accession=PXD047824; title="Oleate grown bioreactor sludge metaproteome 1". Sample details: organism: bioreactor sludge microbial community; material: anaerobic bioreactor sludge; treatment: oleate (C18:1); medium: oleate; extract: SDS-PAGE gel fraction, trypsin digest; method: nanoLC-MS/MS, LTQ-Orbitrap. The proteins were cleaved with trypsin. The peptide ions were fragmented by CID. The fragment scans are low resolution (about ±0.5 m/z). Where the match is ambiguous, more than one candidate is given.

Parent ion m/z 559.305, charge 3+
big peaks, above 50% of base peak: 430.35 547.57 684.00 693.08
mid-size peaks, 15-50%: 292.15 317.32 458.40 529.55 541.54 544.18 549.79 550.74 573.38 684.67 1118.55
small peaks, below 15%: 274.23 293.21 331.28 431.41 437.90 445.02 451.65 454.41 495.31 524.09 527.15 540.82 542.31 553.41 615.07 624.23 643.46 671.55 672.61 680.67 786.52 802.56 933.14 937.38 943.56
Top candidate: YKPGISVEDGTVLAAR (confidence 0.90)
Molecular formula: C74H122N20O24
Intensity explained: 54%
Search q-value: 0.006
Precursor neutral mass: 1674.893 Da
Residues whose order the peaks leave open: Y1-K2, P3-E8, A14-R16
Fragment assignments: [(317.32, "y3"), (430.35, "y4"), (529.55, "y5"), (802.56, "y8"), (693.08, "y14^2+"), (292.15, "b2"), (437.90, "b8^2+"), (495.31, "b9^2+"), (524.09, "b10^2+"), (624.23, "b12^2+"), (680.67, "b13^2+"), (684.00, "y14-18^2+"), (274.23, "b2-18"), (541.54, "b5-18"), (615.07, "b12-18^2+"), (671.55, "b13-18^2+"), (553.41, "parent-18^3+"), (431.41, "y4 isotope")]